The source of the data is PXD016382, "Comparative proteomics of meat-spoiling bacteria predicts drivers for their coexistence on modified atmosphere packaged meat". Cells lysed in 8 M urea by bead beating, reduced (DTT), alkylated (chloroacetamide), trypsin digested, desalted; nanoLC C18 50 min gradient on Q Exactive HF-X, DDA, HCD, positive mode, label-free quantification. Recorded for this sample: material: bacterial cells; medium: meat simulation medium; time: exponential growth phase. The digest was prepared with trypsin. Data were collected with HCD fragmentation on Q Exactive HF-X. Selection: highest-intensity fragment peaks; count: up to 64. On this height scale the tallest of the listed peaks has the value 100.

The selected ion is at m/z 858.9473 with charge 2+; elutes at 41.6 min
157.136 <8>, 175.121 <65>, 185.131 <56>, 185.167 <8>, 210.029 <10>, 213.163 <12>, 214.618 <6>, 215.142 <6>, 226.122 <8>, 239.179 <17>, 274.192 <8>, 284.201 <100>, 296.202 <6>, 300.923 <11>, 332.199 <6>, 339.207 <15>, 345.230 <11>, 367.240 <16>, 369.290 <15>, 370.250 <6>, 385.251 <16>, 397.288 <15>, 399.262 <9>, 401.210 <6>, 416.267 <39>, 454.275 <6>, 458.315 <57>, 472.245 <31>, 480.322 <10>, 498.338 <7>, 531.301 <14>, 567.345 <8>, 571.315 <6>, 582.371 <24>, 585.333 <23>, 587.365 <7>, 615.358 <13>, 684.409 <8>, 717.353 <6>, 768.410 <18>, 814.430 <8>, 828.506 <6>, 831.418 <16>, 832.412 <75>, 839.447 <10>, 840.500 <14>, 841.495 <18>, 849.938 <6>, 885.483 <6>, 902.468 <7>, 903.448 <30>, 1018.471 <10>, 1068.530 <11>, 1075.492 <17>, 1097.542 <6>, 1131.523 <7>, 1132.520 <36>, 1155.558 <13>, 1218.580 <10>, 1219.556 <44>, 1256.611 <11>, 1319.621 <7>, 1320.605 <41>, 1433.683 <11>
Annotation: b3+ (284.201), y8+ (832.412), y1+ (175.121), b2+ (185.131), y13+ (1219.556), y14+ (1320.605), y4+ (416.267), y12+ (1132.520), y9+ (903.448), y8-CH4SO+ (768.410), y11+ (1075.492), internal AVLT (385.251), b4+ (397.288), a4+ (369.290), y5+ (531.301), y13-CH4SO+ (1155.558), internal VL (213.163), y14-CH4SO+ (1256.611), y15+ (1433.683), y12-CH4SO+ (1068.530), y3+ (345.230), b5-H2O+ (480.322), y10+ (1018.471), y9-CH4SO+ (839.447), y2+ (274.192), a2+ (157.136), internal APG (226.122), internal VL-CO (185.167), b5+ (498.338), parent-H2O++ (849.938), internal LT (215.142), b10+ (885.483), y15++ (717.353)
Candidate sequences:
* IAVLTSGGDAPGM(ox)N(deam)AAVR (prob. 0.65)
* IAVLTSGGDAP(ox)GMN(deam)AAVR (prob. 0.35)
Precursor neutral mass: 1715.880 Da